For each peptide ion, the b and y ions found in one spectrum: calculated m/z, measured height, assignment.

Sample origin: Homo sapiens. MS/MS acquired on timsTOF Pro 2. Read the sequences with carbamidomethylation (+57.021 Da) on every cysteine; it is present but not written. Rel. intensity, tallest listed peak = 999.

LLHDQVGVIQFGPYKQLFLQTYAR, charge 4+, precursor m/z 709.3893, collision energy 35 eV
382.208	814	b_7++
409.219	500	y_3
479.261	599	b_4
510.267	400	y_4
634.362	814	y_10++
638.326	999	y_5
706.388	157	b_6
751.410	143	y_6
763.410	300	b_7
764.420	400	y_12++
792.930	785	y_13++
862.478	999	b_8
898.478	699	y_7
912.494	143	b_16++
975.562	642	b_9
1307.711	171	b_12
1430.779	171	y_11

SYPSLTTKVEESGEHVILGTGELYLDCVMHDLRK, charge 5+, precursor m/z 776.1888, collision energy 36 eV
303.214	593	y_2
334.696	520	y_5++
416.298	479	y_3
435.187	219	b_4
529.765	291	y_8++
548.271	114	b_5
587.279	656	y_9++
643.821	999	y_10++
668.384	520	y_5
725.352	552	y_11++
781.895	239	y_12++
799.424	510	y_6
846.416	104	y_13++
874.927	291	y_14++
878.462	364	b_8
898.493	219	y_7
925.450	552	y_15++
953.961	635	y_16++
1010.503	416	y_17++
1014.518	239	b_19++
1058.523	270	y_8
1067.045	291	y_18++
1116.579	135	y_19++
1158.074	354	b_22++
1173.550	260	y_9
1214.616	728	b_23++
1249.630	219	y_21++
1286.634	250	y_10
1449.698	229	y_11
1450.699	219	y_25++

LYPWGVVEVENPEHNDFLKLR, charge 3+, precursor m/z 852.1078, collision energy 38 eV
277.155	377	b_2
288.203	192	y_2
416.298	437	y_3
521.793	340	y_8++
617.308	74	b_5
634.841	170	y_10++
676.450	355	y_5
691.862	81	y_11++
716.377	74	b_6
756.384	437	y_12++
805.918	496	y_13++
815.445	185	b_7
870.439	481	y_14++
905.520	96	y_7
919.973	999	y_15++
944.488	89	b_8
998.018	651	y_17++
1013.471	274	b_17++
1042.579	392	y_8
1091.058	229	y_18++
1134.060	81	b_19++
1139.584	466	y_19++
1268.675	74	y_10
1382.718	363	y_11
1610.828	74	y_13

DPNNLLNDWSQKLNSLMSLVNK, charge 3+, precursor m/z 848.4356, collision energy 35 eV
360.224	890	y_3
441.173	690	b_4
473.308	563	y_4
503.273	418	y_9++
554.257	200	b_5
623.863	999	y_11++
667.341	236	b_6
691.381	200	y_6
731.408	182	y_13++
824.448	708	y_14++
995.525	999	y_17++
1052.067	436	y_18++